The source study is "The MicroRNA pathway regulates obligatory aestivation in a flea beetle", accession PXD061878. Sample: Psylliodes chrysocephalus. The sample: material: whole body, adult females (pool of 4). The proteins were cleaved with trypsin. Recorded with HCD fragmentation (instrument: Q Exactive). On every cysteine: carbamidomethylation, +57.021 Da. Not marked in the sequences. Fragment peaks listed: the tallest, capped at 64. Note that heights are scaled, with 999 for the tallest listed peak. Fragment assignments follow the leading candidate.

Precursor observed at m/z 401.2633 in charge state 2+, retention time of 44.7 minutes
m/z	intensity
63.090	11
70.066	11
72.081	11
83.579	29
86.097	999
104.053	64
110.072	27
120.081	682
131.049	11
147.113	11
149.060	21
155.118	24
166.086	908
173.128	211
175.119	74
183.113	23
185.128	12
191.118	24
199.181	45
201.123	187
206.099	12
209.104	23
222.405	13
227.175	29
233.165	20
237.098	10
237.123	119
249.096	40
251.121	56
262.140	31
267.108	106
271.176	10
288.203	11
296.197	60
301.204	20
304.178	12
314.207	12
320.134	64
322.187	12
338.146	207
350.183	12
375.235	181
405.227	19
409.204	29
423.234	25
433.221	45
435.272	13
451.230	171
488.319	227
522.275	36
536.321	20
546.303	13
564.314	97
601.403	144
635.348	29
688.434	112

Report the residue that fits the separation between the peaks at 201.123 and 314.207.
Delta = 113.084; match: leucine or isoleucine (L/I) (residue mass 113.084).

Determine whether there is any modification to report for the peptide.
No modification to report.

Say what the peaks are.
175.119 y(1) +R
288.203 y(2) +L
375.235 y(3) +S
488.319 y(4) +L
601.403 y(5) +I
301.204 y(5)++
688.434 y(6) +S
201.123 b(2) +LS
314.207 b(3) +I
271.176 y(2)-NH3
183.113 b(2)-H2O
296.197 b(3)-H2O
173.128 a(2)
199.181 internal-IL-CO
227.175 internal-IL
86.097 imm(L/I)

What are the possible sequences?
* LSILSLR, probability 99%

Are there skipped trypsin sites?
None.